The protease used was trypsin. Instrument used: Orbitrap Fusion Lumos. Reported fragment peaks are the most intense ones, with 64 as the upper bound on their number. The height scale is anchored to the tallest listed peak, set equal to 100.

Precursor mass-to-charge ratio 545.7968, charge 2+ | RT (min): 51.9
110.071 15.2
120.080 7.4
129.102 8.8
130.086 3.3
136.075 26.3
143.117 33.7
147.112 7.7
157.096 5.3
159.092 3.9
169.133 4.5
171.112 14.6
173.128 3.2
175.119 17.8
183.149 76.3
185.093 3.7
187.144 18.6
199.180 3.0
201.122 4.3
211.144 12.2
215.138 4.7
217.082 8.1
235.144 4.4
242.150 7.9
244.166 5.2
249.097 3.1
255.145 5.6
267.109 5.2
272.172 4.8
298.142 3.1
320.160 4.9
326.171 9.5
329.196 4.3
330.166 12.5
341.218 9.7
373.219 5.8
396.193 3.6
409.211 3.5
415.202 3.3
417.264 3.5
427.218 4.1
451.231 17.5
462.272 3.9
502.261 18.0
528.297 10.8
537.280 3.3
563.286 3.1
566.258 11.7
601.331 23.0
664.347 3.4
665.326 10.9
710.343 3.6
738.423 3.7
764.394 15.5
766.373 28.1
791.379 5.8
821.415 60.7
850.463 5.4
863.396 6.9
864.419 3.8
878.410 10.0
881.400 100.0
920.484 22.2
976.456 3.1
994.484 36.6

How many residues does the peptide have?
The peptide has 10 residues.

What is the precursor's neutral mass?
1089.579 Da, found by subtracting 1.00728 from the m/z and multiplying the difference by 2.

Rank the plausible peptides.
GIVGYVETPR (almost certain)

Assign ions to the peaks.
mz,ion
136.075,immonium Y
143.117,a2
171.112,b2
175.119,y1
255.145,y2-NH3
272.172,y2
320.160,int(VGY)
330.166,int(VET)
373.219,y3
427.218,int(VETP)
502.261,y4
537.280,precursor-NH3++
601.331,y5
764.394,y6
821.415,y7
920.484,y8